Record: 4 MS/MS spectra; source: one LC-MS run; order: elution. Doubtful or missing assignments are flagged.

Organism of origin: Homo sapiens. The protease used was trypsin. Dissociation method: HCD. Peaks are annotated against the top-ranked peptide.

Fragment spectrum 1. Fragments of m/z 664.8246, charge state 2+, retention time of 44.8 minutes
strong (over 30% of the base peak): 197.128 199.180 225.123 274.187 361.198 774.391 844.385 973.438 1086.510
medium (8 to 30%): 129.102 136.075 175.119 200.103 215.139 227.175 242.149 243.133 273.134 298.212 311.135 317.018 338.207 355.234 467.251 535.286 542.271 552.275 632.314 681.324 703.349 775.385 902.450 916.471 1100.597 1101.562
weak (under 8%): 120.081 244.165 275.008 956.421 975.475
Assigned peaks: 175.12 y1, 274.19 y2, 552.28 y4, 681.32 y5, 844.39 y6, 973.44 y7, 1086.51 y8, 243.13 b2, 225.12 b2-H2O, 338.21 b3-H2O, 467.25 b4-H2O, 215.14 a2, 136.08 imm. Y
Match: (ac)-TVIEYEYDVR
ID confidence: firm, 99%

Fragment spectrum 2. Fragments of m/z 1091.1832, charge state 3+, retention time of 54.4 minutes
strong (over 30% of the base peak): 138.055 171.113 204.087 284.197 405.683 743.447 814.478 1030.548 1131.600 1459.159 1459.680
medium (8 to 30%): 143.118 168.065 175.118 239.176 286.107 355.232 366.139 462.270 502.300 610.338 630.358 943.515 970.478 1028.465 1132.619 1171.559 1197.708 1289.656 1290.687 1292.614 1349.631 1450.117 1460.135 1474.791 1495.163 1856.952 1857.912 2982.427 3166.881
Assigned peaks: 175.12 y1, 502.30 y4, 630.36 y5, 743.45 y6, 814.48 y7, 943.52 y8, 1030.55 y9, 1131.60 y10, 1289.66 y12, 1856.95 y18, 1349.63 y25++, 171.11 b2, 284.20 b3, 355.23 b4, 970.48 y19-H2O++, 1450.12 y27-NH3++, 143.12 a2
Match: AVLASMDNENMHTPDIGGQGTTSEAIQDVIR with an M+1 precursor
ID confidence: tentative, 60%
Could also be: AVLASMDNENMHTPDIGGQ(deam)GTTSEAIQDVIR [speculative, 10%]; AVLASMDN(deam)ENMHTPDIGGQGTTSEAIQDVIR [speculative, 5%]; AVLASMDNEN(deam)MHTPDIGGQGTTSEAIQDVIR [speculative, 5%]

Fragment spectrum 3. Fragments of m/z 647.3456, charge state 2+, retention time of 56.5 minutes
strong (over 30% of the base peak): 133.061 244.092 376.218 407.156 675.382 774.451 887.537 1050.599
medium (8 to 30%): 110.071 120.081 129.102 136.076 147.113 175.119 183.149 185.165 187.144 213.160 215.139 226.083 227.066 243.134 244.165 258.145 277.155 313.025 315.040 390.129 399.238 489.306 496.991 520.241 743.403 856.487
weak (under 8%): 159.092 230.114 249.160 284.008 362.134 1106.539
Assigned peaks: 147.11 y1, 376.22 y3, 489.31 y4, 675.38 y5, 774.45 y6, 887.54 y7, 1050.60 y8, 244.09 b2, 407.16 b3, 520.24 b4, 129.10 y1-H2O, 258.15 y2-NH3, 226.08 b2-H2O, 227.07 b2-NH3, 390.13 b3-NH3, 185.17 int LV-CO, 187.14 int LT-CO, 213.16 int LV, 215.14 int LT, 230.11 int TQ, 249.16 int YL-CO, 277.16 int YL, 399.24 int LVW, 136.08 imm. Y, 159.09 imm. W
Match: DQYLVWLTQK
ID confidence: firm, 99%

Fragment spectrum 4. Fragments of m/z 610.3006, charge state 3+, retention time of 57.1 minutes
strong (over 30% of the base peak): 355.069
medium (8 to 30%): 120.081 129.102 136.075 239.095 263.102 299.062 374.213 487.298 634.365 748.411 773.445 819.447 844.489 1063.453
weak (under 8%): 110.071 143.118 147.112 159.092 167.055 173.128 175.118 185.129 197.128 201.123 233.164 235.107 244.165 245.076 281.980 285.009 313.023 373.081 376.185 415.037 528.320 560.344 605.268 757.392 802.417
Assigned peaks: 175.12 y1, 374.21 y3, 487.30 y4, 634.37 y5, 748.41 y6, 819.45 y7, 802.42 y7-NH3, 1063.45 b10-NH3, 120.08 imm. F, 136.08 imm. Y
Match: QLDEYSSSVANFLQAR with an M+1 precursor
ID confidence: good, 90%